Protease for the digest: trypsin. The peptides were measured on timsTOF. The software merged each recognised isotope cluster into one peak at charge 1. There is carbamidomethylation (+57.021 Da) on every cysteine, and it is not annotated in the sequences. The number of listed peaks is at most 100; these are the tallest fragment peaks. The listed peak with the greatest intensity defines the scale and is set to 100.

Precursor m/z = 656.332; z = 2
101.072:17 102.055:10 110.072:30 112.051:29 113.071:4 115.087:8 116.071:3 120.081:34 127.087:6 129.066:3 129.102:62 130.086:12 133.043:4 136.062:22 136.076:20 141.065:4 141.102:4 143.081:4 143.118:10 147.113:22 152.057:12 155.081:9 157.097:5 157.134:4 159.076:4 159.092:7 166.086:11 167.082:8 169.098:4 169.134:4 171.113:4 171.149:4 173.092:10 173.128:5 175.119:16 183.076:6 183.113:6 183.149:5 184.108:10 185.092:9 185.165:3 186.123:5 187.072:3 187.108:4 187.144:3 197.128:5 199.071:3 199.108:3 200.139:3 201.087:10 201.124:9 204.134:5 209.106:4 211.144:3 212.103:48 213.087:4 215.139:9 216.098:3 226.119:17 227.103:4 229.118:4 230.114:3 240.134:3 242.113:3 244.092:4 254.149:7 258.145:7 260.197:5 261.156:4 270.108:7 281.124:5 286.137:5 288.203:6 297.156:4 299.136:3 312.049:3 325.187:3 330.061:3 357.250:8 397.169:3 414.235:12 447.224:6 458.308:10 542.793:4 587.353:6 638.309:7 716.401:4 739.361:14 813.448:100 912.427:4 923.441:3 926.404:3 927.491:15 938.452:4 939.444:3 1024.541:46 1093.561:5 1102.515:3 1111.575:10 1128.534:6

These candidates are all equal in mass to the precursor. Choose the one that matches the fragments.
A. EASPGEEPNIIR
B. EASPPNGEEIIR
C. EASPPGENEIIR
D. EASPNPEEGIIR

D

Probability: 99%
Peak annotations: {"102.055": "a1", "173.092": "a2", "175.119": "y1", "183.076": "b2-H2O", "201.087": "b2", "270.108": "b3-H2O", "281.124": "int. SPN-H2O", "288.203": "y2", "299.136": "int. SPN", "458.308": "y4", "587.353": "y5", "716.401": "y6", "813.448": "y7", "927.491": "y8", "1024.541": "y9", "1093.561": "y10-H2O", "1111.575": "y10"}